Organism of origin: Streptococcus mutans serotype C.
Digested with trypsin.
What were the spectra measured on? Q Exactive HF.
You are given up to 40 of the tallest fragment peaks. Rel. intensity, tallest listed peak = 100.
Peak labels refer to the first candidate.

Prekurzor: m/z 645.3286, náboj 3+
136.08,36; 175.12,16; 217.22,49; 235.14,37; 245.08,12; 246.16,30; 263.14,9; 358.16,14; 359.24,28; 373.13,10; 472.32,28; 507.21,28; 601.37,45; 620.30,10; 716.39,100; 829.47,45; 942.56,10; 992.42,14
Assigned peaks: y6 716.39, y7 829.47, y5 601.37, a2 235.14, imm Y 136.08, y2 246.16, y4 472.32, b4 507.21, y3 359.24, y1 175.12, internal EDI 358.16, b8 992.42, internal ED 245.08, b5 620.30, y8 942.56, internal QED 373.13, b2 263.14
Putative peptide: YVEDIQEDLLDELLAR (confidence 99%)
Modified residues: none; Monoisotopic mass: 1932.9680 Da; Species: Streptococcus mutans